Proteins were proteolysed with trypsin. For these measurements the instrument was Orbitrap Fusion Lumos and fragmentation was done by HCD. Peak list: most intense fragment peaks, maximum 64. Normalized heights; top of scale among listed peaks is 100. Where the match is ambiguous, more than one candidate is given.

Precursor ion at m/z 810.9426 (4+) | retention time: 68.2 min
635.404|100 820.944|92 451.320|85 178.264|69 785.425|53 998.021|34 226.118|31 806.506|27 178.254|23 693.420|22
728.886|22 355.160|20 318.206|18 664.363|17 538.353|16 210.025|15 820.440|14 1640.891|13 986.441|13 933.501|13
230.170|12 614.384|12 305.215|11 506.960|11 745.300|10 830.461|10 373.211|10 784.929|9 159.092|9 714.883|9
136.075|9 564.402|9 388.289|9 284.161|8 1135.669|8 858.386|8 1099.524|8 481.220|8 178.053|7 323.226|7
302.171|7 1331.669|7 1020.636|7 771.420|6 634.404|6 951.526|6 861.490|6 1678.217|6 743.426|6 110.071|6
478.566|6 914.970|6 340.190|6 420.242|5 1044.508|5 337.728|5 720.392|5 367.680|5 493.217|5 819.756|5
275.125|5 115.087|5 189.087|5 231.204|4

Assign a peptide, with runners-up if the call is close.
(tmtpro)-DSMQK(tmtpro)EELAPQEPQWSLPSK(tmtpro) - very high, 99%

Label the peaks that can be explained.
W immonium (159.092), internal-PQ (226.118), intact tag (305.215), y3²⁺ (318.206), internal-PQE (355.160), b1 (420.242), y1 (451.320), y2 (538.353), y3 (635.404), b6²⁺ (664.363), b7²⁺ (728.886), b8²⁺ (785.425), b9²⁺ (820.944), b11²⁺ (933.501), b12²⁺ (998.021), b9 (1640.891)

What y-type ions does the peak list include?
y1, y2 and y3.